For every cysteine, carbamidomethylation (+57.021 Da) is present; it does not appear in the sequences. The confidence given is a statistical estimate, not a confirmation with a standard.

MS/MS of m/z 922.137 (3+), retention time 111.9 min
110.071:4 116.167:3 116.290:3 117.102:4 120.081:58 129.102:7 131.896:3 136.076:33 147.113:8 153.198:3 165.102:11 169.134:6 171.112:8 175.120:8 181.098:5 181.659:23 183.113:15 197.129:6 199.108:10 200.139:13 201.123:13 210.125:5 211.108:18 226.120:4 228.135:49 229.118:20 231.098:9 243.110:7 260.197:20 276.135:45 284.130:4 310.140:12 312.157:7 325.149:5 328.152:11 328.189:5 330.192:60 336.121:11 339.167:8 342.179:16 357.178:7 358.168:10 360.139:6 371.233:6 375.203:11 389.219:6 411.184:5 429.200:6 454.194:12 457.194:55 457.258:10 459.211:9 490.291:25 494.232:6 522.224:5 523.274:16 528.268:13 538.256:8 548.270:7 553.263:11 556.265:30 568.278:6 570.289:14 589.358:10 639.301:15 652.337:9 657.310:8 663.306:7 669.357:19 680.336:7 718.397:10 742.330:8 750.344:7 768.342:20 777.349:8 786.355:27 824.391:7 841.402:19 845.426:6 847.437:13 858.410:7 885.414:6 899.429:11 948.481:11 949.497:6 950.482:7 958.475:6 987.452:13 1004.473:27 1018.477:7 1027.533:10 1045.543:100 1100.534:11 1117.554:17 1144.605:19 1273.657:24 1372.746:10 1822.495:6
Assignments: 1045.54 is y9; 120.08 is imm. F; 457.19 is internal PTEE; 228.14 is b2; 276.14 is internal FQ; 136.08 is imm. Y; 556.27 is internal PTEEV; 1004.47 is b9; 490.29 is y4; 1273.66 is y11; 229.12 is internal LD; 260.20 is y2; 841.40 is b8; 1144.61 is y10; 669.36 is b6; 211.11 is b2-NH3; 1117.55 is b10; 342.18 is b3; 523.27 is y9(2+); 183.11 is internal VT-H2O; 570.29 is b5; 987.45 is b9-NH3; 200.14 is a2; 201.12 is internal VT; 847.44 is y7; 310.14 is internal PTE-H2O; 336.12 is internal GDY; 1100.53 is b10-NH3; 553.26 is b5-NH3; 328.15 is internal PTE; 948.48 is y8; 375.20 is internal FQV; 718.40 is y6; 1372.75 is y12; 1027.53 is y9-H2O; 589.36 is y5; 199.11 is internal PT; 231.10 is internal TE; 459.21 is internal TEEV; 652.34 is b6-NH3; 657.31 is internal PTEEVT; 147.11 is y1; 171.11 is internal PT-CO; 339.17 is internal QVE-H2O; 129.10 is y1-H2O; 243.11 is internal QN; 357.18 is internal QVE; 824.39 is b8-NH3; 360.14 is internal TEE; 169.13 is internal VP-CO; 371.23 is y3-H2O; 389.22 is internal IFQ; 197.13 is internal VP; 181.10 is internal PT-H2O; 328.19 is internal LDV; 325.15 is b3-NH3; 210.13 is b2-H2O
Call: VQNLDVGDYIFQVEVPTEEVTEIK (very strong, 99%)
Modified residues: none
Molecular formula: C124H194N28O43
Matched intensity: 71%
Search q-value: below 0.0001
Species: Mycobacterium tuberculosis
Measured neutral mass: 2763.389 Da
Residues the ladder does not order: V1-Q2, L4-D5, G7-D8, F11-Q12, T21-E22

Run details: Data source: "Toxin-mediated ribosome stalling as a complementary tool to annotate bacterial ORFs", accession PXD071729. Sample from Mycobacterium tuberculosis H37Rv. Protease for the digest: trypsin. Spectrometer: Orbitrap Eclipse.